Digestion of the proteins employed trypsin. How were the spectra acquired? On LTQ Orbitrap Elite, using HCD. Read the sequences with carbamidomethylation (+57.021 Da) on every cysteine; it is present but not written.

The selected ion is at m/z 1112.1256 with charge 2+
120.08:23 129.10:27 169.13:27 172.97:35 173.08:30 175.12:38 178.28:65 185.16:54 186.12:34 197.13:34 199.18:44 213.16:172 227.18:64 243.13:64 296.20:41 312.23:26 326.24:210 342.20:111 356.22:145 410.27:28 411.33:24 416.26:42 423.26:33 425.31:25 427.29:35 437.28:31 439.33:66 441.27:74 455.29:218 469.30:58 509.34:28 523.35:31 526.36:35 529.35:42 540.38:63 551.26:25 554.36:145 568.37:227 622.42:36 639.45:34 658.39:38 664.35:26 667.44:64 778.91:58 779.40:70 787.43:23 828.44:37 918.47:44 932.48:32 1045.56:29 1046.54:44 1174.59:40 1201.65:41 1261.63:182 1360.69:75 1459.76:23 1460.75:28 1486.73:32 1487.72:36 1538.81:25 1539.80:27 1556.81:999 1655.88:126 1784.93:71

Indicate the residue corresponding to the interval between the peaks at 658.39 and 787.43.
Delta = 129.04; match: glutamate (E) (residue mass 129.04).

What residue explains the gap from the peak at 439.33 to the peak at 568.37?
Delta = 129.04; match: glutamate (E) (residue mass 129.04).

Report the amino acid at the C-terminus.
That is arginine (R).

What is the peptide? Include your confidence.
LVLLEVPVVSQQMEELGLAR (prob. 99%)

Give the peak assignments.
169.13	internal VP-CO
175.12	y1
185.16	a2
197.13	internal VP
199.18	internal LL-CO
213.16	b2
227.18	internal LL
243.13	internal LE
296.20	internal VPV
326.24	b3
342.20	internal LEV
356.22	internal LLE
411.33	a4
416.26	y4
439.33	b4
455.29	internal VLLE
529.35	y5
540.38	a5
568.37	b5
639.45	a6
658.39	y6
667.44	b6
778.91	y14²⁺
779.40	y14²⁺ 13C
787.43	y7
828.44	y15²⁺
918.47	y8
1174.59	y10
1261.63	y11
1360.69	y12
1459.76	y13
1460.75	y13 13C
1538.81	y14-H2O
1539.80	y14-NH3
1556.81	y14
1655.88	y15
1784.93	y16

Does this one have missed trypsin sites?
No.

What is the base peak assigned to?
m/z 1556.81 represents y14, namely the last 14 residues (PVVSQQMEELGLAR), charge 1+.